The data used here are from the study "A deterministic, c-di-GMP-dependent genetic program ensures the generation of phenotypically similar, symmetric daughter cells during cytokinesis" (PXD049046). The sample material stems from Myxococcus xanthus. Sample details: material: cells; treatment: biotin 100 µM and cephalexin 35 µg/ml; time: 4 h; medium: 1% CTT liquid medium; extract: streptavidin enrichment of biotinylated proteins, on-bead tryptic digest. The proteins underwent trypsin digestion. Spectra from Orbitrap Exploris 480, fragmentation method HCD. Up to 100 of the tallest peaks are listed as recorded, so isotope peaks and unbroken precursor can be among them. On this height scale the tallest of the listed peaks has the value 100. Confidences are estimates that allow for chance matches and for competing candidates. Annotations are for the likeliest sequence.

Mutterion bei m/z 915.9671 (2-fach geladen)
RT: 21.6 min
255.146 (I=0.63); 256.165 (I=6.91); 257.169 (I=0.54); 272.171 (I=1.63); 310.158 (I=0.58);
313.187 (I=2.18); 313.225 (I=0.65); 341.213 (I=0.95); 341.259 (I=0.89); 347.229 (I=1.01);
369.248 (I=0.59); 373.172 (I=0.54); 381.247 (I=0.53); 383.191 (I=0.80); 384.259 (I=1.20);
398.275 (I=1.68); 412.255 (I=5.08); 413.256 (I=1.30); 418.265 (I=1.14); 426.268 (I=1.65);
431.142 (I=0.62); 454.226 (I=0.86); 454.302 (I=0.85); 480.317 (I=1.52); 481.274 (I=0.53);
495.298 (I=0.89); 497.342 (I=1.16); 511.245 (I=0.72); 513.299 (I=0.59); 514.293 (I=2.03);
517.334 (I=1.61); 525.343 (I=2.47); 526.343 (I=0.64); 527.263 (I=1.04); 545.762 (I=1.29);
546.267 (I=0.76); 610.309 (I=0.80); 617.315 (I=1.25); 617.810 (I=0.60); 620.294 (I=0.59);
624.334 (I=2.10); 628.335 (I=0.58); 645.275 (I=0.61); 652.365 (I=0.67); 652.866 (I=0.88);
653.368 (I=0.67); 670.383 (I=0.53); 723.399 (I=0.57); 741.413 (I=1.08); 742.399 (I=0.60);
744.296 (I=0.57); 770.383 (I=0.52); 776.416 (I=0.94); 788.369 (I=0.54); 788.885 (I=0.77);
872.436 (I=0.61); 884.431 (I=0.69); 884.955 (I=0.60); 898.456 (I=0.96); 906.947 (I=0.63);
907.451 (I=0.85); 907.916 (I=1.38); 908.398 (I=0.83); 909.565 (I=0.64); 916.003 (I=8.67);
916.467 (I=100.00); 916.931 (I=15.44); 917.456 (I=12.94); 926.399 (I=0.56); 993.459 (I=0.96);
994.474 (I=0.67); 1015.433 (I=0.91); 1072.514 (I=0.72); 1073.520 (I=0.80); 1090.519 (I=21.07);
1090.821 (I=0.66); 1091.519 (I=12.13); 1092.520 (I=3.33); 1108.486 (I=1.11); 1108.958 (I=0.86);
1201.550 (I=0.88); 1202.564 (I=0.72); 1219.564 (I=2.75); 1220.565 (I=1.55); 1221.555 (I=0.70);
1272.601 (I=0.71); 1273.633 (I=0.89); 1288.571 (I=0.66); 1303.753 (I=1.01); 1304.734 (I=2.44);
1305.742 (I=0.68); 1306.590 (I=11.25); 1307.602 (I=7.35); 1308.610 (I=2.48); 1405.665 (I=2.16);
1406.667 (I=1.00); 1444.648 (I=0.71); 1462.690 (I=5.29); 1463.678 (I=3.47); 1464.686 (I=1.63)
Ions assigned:
b(3) 256.17
b(3) iso1 257.17
internal AALG 313.19
y(3) 347.23
b(4) 369.25
internal GVSE 373.17
a(5) 398.28
y(4) 418.27
b(5) 426.27
a(6) 497.34
y(5) 517.33
b(6) 525.34
b(6) iso1 526.34
y(11)^2+ 545.76
y(11)^2+ iso1 546.27
b(8)-H2O 723.40
b(8) 741.41
y(8) 776.42
p-NH3^2+ 907.45
y(10) 993.46
y(11)-H2O 1072.51
y(11)-H2O iso1 1073.52
y(11) 1090.52
y(11) iso1 1091.52
y(11) iso2 1092.52
y(12)-H2O 1201.55
y(12)-H2O iso1 1202.56
y(12) 1219.56
y(12) iso1 1220.57
y(13)-H2O 1288.57
y(13) 1306.59
y(13) iso1 1307.60
y(13) iso2 1308.61
y(14) 1405.67
y(14) iso1 1406.67
y(15) 1462.69
Top hit: IAALGVSEPGC[+57.0215]GSDVASIK [99%]
Chemical formula: C77H131N21O28S
Monoisotopic mass: 1829.9193 Da
Explained intensity: 34%
Precursor neutral mass: 1829.920 Da